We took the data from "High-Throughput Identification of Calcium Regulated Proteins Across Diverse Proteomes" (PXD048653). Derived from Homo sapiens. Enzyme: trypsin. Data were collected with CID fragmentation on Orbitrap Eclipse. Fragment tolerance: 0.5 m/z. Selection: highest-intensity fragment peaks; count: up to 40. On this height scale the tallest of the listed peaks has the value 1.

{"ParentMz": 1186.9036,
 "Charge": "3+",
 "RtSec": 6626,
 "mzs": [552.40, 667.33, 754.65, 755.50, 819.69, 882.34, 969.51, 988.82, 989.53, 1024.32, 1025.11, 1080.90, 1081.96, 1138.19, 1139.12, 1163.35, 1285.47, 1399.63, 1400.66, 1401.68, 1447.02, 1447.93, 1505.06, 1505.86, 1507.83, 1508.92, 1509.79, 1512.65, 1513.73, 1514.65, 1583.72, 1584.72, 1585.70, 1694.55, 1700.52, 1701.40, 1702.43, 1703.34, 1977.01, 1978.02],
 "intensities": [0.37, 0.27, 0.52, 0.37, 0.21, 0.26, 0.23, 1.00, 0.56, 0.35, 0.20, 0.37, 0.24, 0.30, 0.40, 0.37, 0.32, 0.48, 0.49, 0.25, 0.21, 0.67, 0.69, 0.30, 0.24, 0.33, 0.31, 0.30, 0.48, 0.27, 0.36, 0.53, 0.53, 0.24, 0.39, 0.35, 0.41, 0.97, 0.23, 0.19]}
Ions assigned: 552.40 (y2+) | 667.33 (b3+) | 754.65 (y10++) | 882.34 (b5+) | 969.51 (b6+) | 988.82 (y14++) | 1024.32 (y15++) | 1080.90 (y16++) | 1138.19 (y17++) | 1399.63 (b9+) | 1400.66 (b9+ isotope) | 1447.02 (y22++ or b22++) | 1507.83 (y10+) | 1512.65 (b10+) | 1583.72 (b11+)
Best candidate: [TMTpro]-C[Carbamidomethyl]SDSQSWEDIAPEIEPC[Carbamidomethyl]AENRLDTK[TMTpro] (strong)
Precursor mass error: -0.3 ppm
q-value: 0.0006
Protein match: TP53-binding protein 1 (TP53BP1, Q12888)
Position in protein: 781-805
Protein's organism: Homo sapiens
Measured neutral mass: 3557.689 Da
Residues whose order the peaks leave open: C1-D3, S4-Q5, W7-E8, P12-E15, P16-D23, T24-K25